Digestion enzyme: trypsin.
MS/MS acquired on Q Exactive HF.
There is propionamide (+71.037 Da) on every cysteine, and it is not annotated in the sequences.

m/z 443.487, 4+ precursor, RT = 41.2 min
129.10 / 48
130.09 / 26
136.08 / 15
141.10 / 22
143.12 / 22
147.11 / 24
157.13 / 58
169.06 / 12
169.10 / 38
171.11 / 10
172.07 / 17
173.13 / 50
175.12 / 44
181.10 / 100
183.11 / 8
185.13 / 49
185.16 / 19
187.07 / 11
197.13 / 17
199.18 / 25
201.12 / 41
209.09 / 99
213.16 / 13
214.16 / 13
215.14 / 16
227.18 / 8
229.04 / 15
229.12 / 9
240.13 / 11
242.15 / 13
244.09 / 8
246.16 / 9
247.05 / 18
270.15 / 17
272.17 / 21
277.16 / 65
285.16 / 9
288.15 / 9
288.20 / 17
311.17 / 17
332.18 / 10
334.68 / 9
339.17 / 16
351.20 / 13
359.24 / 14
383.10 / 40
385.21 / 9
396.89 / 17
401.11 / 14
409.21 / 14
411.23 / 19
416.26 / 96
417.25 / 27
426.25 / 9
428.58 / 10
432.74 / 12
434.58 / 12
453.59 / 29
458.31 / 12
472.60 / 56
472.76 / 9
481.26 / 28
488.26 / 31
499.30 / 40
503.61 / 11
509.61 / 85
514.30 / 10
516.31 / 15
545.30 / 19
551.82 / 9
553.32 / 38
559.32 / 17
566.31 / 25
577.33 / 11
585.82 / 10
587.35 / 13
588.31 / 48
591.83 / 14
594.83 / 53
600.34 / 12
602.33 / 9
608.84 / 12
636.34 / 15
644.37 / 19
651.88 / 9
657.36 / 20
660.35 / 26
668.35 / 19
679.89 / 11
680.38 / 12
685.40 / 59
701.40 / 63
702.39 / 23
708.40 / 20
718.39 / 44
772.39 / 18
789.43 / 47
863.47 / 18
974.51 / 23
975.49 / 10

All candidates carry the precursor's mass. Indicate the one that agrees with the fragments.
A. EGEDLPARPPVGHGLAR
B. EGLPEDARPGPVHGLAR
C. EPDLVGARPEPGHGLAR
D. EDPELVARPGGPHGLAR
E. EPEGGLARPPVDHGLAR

(E)
How many b and y ions does each candidate match? 7 for A, 7 for B, 7 for C, 6 for D and 18 for E.

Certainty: 0.99
Ions assigned:
ion	m/z
y1+	175.12
y2+	246.16
y3+	359.24
y4+	416.26
y5+	553.32
y5++	277.16
y6+	668.35
y6++	334.68
y8++	432.74
y9++	481.26
y10++	559.32
y11++	594.83
y11+++	396.89
y12+++	434.58
y13++	679.89
y13+++	453.59
y14++	708.40
y14+++	472.60
y16++++	411.23
y11-H2O++	585.82
b2-H2O+	209.09
GLA internal	242.15
EGG internal	244.09
PPVD internal	409.21